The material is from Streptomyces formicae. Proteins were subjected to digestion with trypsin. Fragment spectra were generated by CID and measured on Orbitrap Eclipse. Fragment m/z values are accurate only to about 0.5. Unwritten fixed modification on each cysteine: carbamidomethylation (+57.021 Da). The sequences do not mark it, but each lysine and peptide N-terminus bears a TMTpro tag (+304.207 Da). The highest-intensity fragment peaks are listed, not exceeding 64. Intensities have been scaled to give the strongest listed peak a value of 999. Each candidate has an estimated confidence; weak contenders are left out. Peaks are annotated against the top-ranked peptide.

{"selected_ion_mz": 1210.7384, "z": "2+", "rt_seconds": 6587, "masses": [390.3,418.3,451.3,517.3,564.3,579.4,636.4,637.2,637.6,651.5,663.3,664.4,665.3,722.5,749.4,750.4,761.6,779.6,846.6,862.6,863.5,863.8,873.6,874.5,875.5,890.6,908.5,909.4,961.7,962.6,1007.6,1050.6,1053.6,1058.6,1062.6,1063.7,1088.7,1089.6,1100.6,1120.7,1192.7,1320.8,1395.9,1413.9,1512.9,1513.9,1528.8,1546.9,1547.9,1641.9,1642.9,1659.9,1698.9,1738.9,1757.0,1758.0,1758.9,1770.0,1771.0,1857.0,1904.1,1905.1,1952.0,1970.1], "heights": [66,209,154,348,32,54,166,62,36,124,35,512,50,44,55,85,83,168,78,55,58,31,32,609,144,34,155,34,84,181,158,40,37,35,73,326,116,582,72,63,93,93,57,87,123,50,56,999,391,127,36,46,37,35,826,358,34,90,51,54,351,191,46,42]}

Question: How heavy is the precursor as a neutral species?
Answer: Applying (m/z − 1.00728) × 2 yields 2419.462 Da.

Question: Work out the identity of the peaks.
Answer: y1 451.3 | y2 564.3 | y3 651.5 | y4 722.5 | y5 779.6 | y6 908.5 | y7 1007.6 | y8 1120.7 | y10 1320.8 | y12 1546.9 | y13 1659.9 | y14 1757.0 | y15 1904.1 | b1 418.3 | b2 517.3 | b3 664.4 | b4 761.6 | b5 874.5 | b7 1100.6 | b10 1413.9 | b11 1512.9 | b12 1641.9 | b13 1698.9 | b14 1770.0 | b15 1857.0 | b16 1970.1 | y6-H2O 890.6 | y12-H2O 1528.8 | y14-H2O 1738.9 | b10-H2O 1395.9 | b16-H2O 1952.0 | a1 390.3 | a3 636.4 | a5 846.6 | b3 M+1 665.3 | b5 M+1 875.5 | y6 M+1 909.4 | b11 M+1 1513.9 | y12 M+1 1547.9 | y14 M+1 1758.0 | b14 M+1 1771.0 | y15 M+1 1905.1

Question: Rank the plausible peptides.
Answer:
* LVFPIPELSIVEGASLK (99%)

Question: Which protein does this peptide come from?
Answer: Methyltransferase, putative (KY5_0156c, A0A291Q106), residues 400 to 416.

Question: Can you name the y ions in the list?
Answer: y1, y2, y3, y4, y5, y6, y7, y8, y10, y12, y13, y14 and y15.

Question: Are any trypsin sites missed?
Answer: Missed sites: 0.